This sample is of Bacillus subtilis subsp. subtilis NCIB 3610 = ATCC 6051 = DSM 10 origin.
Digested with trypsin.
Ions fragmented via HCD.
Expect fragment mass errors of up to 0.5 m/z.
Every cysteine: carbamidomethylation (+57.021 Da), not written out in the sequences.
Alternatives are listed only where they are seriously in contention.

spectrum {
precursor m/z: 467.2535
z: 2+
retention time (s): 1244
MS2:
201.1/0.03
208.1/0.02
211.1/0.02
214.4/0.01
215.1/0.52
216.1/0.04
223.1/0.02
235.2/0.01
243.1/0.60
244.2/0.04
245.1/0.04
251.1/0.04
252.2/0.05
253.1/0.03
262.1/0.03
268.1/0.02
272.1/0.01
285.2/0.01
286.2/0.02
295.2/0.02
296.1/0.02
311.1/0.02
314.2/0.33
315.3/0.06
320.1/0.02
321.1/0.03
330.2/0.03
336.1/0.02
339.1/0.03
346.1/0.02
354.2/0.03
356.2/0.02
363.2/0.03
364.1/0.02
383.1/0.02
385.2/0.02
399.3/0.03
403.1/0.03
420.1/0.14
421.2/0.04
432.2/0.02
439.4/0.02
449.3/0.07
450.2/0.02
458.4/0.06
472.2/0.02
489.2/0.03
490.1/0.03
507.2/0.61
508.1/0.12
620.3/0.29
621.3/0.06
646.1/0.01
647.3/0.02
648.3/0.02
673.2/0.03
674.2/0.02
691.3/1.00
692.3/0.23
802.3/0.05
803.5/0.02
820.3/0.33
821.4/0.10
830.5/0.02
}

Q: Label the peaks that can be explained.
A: 262.1 is y2 +SR; 363.2 is y3 +T; 420.1 is y4 +G; 507.2 is y5 +S; 620.3 is y6 +I; 691.3 is y7 +A; 820.3 is y8 +E; 243.1 is b2 +IE; 314.2 is b3 +A; 403.1 is y4-17; 489.2 is y5-18; 490.1 is y5-17; 802.3 is y8-18; 215.1 is a2; 421.2 is y4 M+1; 508.1 is y5 M+1; 621.3 is y6 M+1; 692.3 is y7 M+1; 803.5 is y8-18 M+1; 821.4 is y8 M+1

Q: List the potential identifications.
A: IEAISGTSR
P(correct): 0.99

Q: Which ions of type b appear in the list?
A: b2 and b3.